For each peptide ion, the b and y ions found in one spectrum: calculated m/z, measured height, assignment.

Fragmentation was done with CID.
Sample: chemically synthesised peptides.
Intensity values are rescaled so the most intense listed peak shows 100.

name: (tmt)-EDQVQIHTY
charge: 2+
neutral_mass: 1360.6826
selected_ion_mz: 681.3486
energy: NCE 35
mass_to_charge: [283.1288, 359.2128, 420.1878, 474.2397, 533.2719, 540.2878, 590.8116, 602.2983, 661.3304, 701.3668, 829.4253, 888.4574, 942.5094, 1003.4843, 1079.5682]
RelativeIntensity: [4.0, 2.0, 18.0, 20.0, 4.0, 81.0, 82.0, 11.0, 2.0, 13.0, 55.0, 6.0, 100.0, 1.0, 6.0]
label: ["y2", "b1", "y3", "b2", "y4", "b7 2+", "b8 2+", "b3", "y5", "b4", "b5", "y7", "b6", "y8", "b7"]

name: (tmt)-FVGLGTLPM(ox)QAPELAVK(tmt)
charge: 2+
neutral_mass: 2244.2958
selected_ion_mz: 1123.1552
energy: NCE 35
mass_to_charge: [376.2757, 377.2386, 475.3441, 476.3070, 533.3285, 546.3813, 646.4125, 659.4653, 664.8759, 703.4340, 721.4180, 788.5079, 804.4817, 885.5607, 917.5658, 935.0395, 956.5978, 1084.6564, 1161.6539, 1231.6918, 1289.7125, 1328.7445, 1360.7496, 1441.8286, 1542.8763, 1586.8450, 1599.8977, 1699.9291, 1770.0033, 1770.9662, 1869.0717, 1870.0345]
RelativeIntensity: [13.0, 4.0, 11.0, 17.0, 14.0, 13.0, 31.0, 8.0, 4.0, 15.0, 3.0, 1.0, 37.0, 63.0, 97.0, 4.0, 25.0, 11.0, 4.0, 3.0, 8.0, 100.0, 17.0, 10.0, 6.0, 6.0, 17.0, 4.0, 11.0, 5.0, 4.0, 9.0]
label: ["y1", "b1", "y2", "b2", "b3", "y3", "b4", "y4", "y10 2+", "b5", "y11 2+", "y5", "b6", "y6", "b7", "y16 2+", "y7", "y8", "b9", "y9", "b10", "y10", "b11", "y11", "y12", "b13", "y13", "b14", "y15", "b15", "y16", "b16"]

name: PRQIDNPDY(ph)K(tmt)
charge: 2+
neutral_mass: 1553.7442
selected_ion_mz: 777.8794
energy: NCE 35
mass_to_charge: [254.1611, 376.2757, 382.2197, 473.2177, 495.3038, 530.7311, 590.2452, 610.3307, 619.3054, 651.3024, 724.3737, 729.3530, 734.3323, 831.3851, 936.4534, 945.4280, 1060.4550, 1179.4830]
RelativeIntensity: [2.0, 4.0, 2.0, 2.0, 2.0, 1.0, 2.0, 48.0, 23.0, 2.0, 24.0, 100.0, 18.0, 11.0, 19.0, 29.0, 4.0, 1.0]
label: ["b2", "y1", "b3", "y5 2+", "b4", "y6 2+", "b9 2+", "b5", "y2", "y8 2+", "b6", "y9 2+", "y3", "y4", "b8", "y5", "y6", "b9"]